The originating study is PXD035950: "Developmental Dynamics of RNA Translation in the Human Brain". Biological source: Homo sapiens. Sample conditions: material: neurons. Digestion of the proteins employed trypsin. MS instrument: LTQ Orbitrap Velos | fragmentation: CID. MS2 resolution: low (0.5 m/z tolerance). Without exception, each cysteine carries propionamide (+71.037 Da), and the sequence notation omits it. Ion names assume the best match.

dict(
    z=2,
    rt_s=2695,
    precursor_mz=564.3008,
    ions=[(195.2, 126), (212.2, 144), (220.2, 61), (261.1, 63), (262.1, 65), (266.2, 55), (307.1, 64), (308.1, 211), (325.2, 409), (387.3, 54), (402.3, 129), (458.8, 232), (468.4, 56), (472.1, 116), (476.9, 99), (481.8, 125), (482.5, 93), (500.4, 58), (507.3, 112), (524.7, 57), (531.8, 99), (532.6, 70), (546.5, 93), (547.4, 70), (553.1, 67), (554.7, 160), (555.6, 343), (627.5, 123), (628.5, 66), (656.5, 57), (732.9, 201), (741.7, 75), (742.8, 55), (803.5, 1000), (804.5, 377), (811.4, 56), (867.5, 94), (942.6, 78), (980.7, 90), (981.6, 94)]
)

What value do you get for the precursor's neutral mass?
1126.587 Da, the result of (m/z minus 1.00728) times 2.

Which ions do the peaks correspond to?
195.2: b2-17
212.2: b2
261.1: y2
307.1: b3-18
308.1: b3-17
325.2: b3
402.3: y7^2
458.8: y8^2
507.3: y9^2
555.6: precursor-18^2
803.5: y7
804.5: y7 13C
867.5: b8
980.7: b9

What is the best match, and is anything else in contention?
NPLPSKETIE (firm)

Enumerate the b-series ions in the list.
b2, b3, b8 and b9.